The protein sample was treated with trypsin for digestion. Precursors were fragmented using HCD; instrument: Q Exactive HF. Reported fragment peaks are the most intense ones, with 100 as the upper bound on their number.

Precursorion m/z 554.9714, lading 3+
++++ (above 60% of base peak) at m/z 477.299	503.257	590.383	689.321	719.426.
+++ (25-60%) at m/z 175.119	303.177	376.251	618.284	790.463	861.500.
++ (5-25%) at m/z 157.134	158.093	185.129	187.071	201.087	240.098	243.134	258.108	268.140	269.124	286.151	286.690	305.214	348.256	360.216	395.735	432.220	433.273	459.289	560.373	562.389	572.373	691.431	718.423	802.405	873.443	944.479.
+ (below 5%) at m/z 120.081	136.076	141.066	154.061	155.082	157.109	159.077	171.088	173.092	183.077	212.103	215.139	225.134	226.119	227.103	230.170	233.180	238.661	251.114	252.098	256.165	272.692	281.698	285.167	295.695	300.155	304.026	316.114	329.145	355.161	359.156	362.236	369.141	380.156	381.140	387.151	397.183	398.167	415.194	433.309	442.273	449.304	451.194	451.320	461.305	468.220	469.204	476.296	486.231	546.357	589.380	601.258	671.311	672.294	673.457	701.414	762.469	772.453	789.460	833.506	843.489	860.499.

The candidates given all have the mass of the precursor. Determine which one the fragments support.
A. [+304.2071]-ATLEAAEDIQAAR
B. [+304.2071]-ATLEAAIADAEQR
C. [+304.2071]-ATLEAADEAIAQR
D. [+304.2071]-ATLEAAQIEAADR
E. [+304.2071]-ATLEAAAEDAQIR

The answer is B.

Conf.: confident, 99%
Interpreted peaks: 157.109 (y1-H2O) | 157.134 (int AI-CO) | 158.093 (y1-NH3) | 159.077 (int AD-CO) | 173.092 (int EA-CO) | 175.119 (y1) | 183.077 (int EA-H2O) | 185.129 (int AI) | 187.071 (int AD) | 201.087 (int EA) | 215.139 (int TL) | 240.098 (int EQ-H2O) | 243.134 (int LE) | 256.165 (int AAI) | 258.108 (int EQ) | 285.167 (y2-H2O) | 286.151 (y2-NH3) | 300.155 (int IAD) | 303.177 (y2) | 305.214 (cleaved tag) | 316.114 (int DAE) | 329.145 (int AEQ) | 348.256 (a1) | 376.251 (b1) | 387.151 (int ADAE) | 415.194 (y3-NH3) | 432.220 (y3) | 449.304 (a2) | 459.289 (b2-H2O) | 477.299 (b2) | 486.231 (y4-NH3) | 503.257 (y4) | 562.389 (a3) | 572.373 (b3-H2O) | 590.383 (b3) | 601.258 (y5-NH3) | 618.284 (y5) | 671.311 (y6-H2O) | 672.294 (y6-NH3) | 689.321 (y6) | 691.431 (a4) | 701.414 (b4-H2O) | 719.426 (b4) | 762.469 (a5) | 772.453 (b5-H2O) | 790.463 (b5) | 802.405 (y7) | 833.506 (a6) | 843.489 (b6-H2O) | 861.500 (b6) | 873.443 (y8) | 944.479 (y9)